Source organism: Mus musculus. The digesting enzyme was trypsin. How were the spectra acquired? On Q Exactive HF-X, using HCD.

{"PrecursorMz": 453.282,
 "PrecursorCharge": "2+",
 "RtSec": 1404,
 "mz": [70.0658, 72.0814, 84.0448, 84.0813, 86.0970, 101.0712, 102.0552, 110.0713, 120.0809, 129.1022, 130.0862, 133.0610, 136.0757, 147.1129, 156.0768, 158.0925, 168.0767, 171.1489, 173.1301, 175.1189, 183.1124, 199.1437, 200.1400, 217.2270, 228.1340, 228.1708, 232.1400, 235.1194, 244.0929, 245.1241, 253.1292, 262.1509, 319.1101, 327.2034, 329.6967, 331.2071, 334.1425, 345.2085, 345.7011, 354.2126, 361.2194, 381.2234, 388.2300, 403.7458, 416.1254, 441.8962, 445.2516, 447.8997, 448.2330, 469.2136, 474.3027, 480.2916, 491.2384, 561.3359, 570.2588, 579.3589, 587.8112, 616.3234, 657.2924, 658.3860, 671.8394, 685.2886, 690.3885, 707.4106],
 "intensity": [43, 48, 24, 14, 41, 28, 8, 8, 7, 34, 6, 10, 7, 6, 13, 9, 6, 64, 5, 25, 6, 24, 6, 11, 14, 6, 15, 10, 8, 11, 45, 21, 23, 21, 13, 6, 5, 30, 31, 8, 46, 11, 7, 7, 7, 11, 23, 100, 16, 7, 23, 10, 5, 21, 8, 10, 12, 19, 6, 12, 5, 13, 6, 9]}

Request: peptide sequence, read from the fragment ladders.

At charge 2+, a precursor m/z of 453.282 gives a neutral mass of 904.549 Da.

y ions in order from the C-terminus, measured from water plus a proton (19.018):
y1 156.0768: +137.0590 = H
y2 253.1292: +97.0524 = P
y3 381.2234: +128.0942 = K
y4 480.2916: +99.0682 = V
y5 579.3589: +99.0673 = V
Step from the final y ion to the whole peptide (MH+): 326.20 = residues not identified by this step

b ions: N-terminus first, starting mass one proton (1.007):
b2 199.1437: +198.1364 = maybe V + V
b3 327.2034: +128.0597 = Q

Together the steps give (198.1364 Da)QVVKPH, with each open stretch written as its mass.

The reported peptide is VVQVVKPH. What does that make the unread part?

198.1364 = VV (calculated 198.137)
Total: 904.549 Da calculated, 904.549 Da from the precursor.

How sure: 99%
Peak identities: 156.0768 y1, 253.1292 y2, 381.2234 y3, 480.2916 y4, 579.3589 y5, 354.2126 y6++, 403.7458 y7++, 199.1437 b2, 327.2034 b3, 235.1194 y2-H2O, 690.3885 y6-NH3, 345.7011 y6-NH3++, 171.1489 a2, 70.0658 P immonium, 72.0814 V immonium, 84.0448 Q-NH3 immonium, 84.0813 K-NH3 immonium, 101.0712 Q immonium, 110.0713 H immonium